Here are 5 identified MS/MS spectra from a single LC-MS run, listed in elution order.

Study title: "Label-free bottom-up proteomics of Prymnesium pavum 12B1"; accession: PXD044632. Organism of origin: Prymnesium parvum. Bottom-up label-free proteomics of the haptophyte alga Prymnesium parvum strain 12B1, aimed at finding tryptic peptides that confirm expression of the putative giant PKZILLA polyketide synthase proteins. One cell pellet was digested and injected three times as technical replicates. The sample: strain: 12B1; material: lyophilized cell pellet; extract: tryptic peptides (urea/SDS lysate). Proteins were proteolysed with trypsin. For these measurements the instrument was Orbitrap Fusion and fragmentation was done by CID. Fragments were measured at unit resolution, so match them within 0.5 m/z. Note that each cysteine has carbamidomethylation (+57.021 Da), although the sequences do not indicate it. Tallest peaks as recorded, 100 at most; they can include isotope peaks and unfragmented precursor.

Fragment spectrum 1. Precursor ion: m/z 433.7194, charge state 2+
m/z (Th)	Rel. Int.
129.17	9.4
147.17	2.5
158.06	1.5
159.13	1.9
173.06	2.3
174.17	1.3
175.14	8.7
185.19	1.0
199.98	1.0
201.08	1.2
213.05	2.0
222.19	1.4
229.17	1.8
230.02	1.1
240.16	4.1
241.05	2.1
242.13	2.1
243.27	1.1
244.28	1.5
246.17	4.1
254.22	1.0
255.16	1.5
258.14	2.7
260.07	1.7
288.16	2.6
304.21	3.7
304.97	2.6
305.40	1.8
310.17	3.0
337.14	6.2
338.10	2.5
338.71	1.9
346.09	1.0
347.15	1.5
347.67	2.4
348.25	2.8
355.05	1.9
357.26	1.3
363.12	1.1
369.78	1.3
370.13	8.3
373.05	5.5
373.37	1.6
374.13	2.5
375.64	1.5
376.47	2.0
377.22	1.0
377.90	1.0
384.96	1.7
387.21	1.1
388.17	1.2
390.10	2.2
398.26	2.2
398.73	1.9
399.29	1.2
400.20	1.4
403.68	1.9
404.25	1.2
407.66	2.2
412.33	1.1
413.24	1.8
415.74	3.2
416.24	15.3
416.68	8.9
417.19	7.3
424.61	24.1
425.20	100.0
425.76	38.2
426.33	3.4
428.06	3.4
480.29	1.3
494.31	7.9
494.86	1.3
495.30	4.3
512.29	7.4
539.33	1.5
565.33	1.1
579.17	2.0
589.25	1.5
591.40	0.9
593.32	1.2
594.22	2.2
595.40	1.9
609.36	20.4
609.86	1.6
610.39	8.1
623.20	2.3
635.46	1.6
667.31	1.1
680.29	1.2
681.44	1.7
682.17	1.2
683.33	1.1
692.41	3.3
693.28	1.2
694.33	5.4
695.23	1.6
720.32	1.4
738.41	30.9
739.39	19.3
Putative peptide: KEDTFAR (good, 90%)
Peak annotations: 175.14 (y1); 240.16 (b2-18); 246.17 (y2); 258.14 (b2); 370.13 (y6^2); 424.61 (prec-18^2); 494.31 (y4); 609.36 (y5); 692.41 (b6); 693.28 (b6 13C); 738.41 (y6); 739.39 (y6 13C)

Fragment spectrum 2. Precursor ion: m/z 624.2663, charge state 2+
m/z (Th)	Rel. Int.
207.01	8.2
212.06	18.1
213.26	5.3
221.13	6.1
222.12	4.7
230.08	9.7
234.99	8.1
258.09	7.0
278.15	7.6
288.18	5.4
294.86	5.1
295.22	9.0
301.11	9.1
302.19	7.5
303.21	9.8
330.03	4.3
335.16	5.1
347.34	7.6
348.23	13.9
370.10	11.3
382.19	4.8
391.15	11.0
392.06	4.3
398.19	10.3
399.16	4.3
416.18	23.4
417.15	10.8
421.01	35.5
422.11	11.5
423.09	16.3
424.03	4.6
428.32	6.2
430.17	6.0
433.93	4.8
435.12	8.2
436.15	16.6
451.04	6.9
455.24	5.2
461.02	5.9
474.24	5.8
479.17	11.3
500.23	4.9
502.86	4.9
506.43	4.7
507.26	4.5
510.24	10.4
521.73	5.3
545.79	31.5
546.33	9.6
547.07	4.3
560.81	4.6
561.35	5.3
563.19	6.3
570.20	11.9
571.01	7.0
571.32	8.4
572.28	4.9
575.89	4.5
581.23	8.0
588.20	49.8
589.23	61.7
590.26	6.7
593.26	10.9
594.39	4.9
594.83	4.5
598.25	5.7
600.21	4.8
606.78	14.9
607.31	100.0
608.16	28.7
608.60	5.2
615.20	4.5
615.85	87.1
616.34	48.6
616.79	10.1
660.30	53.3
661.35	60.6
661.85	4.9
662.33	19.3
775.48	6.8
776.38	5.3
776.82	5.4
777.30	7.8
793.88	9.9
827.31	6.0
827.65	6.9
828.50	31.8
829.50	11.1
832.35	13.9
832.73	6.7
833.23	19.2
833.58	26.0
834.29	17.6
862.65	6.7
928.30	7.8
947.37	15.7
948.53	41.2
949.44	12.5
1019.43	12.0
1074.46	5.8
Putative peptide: ASAADGDPEMQR (firm, 99%)
Peak annotations: 212.06 (b3-18); 230.08 (b3); 301.11 (b4); 303.21 (y2); 398.19 (b5-18); 416.18 (b5); 455.24 (b6-18); 563.19 (y4); 570.20 (b7-18); 588.20 (b7); 589.23 (y11^2); 660.30 (y5); 832.35 (y7); 947.37 (y8)

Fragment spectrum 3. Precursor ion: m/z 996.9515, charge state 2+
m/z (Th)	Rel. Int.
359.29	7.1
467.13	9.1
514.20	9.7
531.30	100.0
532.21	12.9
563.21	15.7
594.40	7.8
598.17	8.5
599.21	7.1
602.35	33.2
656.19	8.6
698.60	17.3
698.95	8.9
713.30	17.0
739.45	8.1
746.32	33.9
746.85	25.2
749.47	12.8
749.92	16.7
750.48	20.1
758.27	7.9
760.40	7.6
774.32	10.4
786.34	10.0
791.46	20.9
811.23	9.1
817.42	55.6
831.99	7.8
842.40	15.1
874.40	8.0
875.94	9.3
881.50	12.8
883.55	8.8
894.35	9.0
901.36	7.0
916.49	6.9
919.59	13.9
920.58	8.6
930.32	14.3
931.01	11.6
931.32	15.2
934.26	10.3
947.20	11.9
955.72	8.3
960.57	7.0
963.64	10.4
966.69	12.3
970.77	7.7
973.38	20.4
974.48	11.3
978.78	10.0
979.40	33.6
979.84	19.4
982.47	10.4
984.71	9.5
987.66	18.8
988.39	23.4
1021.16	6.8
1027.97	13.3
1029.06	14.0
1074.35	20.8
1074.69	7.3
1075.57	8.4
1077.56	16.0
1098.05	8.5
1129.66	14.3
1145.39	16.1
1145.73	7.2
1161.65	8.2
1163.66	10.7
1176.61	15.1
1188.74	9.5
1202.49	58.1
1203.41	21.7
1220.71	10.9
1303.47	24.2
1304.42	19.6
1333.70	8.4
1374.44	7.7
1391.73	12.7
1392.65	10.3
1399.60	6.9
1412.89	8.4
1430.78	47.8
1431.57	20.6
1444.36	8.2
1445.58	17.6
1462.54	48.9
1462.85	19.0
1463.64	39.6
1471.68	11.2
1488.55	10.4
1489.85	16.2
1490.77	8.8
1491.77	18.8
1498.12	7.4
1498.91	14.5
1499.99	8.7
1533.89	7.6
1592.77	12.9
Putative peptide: IECCPGAQFLGSAAPVCR (firm, 99%)
Peak annotations: 531.30 (y4); 532.21 (y4 13C); 563.21 (b4); 594.40 (y11-18^2); 602.35 (y5); 817.42 (y8); 875.94 (y16^2); 916.49 (b8); 1077.56 (y10); 1176.61 (b10); 1333.70 (y13); 1391.73 (b13); 1392.65 (b13 13C); 1430.78 (y14); 1462.54 (b14)

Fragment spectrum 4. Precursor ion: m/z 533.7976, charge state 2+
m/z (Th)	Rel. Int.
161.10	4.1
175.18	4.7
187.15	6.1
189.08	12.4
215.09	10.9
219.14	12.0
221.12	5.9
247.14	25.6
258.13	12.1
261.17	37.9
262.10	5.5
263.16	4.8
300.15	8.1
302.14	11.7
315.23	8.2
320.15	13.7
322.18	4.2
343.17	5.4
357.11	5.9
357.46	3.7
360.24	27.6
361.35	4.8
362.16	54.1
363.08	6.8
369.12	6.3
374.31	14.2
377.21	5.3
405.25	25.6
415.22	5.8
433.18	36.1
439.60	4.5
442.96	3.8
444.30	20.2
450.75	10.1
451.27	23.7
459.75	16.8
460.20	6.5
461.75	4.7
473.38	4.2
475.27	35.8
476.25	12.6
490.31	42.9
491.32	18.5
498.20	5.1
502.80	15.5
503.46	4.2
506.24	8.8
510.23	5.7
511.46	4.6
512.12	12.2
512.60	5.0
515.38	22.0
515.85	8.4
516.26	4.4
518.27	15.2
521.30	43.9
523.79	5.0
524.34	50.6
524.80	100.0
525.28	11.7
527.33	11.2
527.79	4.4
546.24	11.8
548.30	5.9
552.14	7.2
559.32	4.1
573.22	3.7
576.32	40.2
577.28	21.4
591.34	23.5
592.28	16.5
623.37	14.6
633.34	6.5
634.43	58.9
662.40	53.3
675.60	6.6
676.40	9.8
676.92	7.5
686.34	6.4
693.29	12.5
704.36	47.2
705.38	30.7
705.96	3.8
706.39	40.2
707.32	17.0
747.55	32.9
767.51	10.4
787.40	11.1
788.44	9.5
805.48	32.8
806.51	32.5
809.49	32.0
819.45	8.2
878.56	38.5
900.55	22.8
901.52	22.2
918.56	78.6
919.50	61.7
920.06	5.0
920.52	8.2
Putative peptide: TSMILFLNK (firm, 99%)
Peak annotations: 161.10 (a2); 189.08 (b2); 261.17 (y2); 302.14 (b3-18); 320.15 (b3); 374.31 (y3); 405.25 (a4); 415.22 (b4-18); 433.18 (b4); 521.30 (y4); 524.80 (prec-18^2); 546.24 (b5); 634.43 (y5); 693.29 (b6); 747.55 (y6); 878.56 (y7)

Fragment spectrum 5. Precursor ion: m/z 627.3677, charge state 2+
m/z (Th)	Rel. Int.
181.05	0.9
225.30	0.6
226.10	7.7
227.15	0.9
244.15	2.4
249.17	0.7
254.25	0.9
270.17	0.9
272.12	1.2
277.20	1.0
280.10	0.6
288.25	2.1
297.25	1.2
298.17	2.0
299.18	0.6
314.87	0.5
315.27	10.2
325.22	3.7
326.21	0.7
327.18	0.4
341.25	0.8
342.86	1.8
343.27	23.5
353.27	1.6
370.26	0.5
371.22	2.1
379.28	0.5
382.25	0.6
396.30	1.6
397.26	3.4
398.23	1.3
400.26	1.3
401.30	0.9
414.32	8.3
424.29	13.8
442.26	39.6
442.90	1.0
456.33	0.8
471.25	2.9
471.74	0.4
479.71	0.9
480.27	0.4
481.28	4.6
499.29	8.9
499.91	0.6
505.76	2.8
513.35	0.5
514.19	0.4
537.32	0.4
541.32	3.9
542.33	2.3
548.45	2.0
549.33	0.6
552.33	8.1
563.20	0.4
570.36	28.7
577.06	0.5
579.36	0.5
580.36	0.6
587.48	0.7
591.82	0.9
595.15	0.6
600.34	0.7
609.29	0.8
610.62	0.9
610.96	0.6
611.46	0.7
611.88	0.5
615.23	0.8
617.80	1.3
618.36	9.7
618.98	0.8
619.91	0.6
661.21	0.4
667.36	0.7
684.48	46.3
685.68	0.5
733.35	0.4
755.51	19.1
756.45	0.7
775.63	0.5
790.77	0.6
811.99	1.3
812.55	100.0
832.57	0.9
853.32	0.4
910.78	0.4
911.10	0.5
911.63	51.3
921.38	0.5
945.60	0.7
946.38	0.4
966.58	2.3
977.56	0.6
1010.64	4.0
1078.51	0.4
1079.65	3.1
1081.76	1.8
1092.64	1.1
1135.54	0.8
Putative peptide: ATAVVGAPWLLR (firm, 99%)
Peak annotations: 226.10 (b3-18); 244.15 (b3); 288.25 (y2); 315.27 (a4); 325.22 (b4-18); 343.27 (b4); 414.32 (a5); 424.29 (b5-18); 442.26 (b5); 471.25 (a6); 481.28 (b6-18); 499.29 (b6); 505.76 (y9^2); 541.32 (y10^2); 552.33 (b7-18); 570.36 (b7); 618.36 (prec-18^2); 684.48 (y5); 755.51 (y6); 756.45 (y6 13C); 812.55 (y7); 911.63 (y8); 966.58 (b10); 1010.64 (y9); 1079.65 (b11)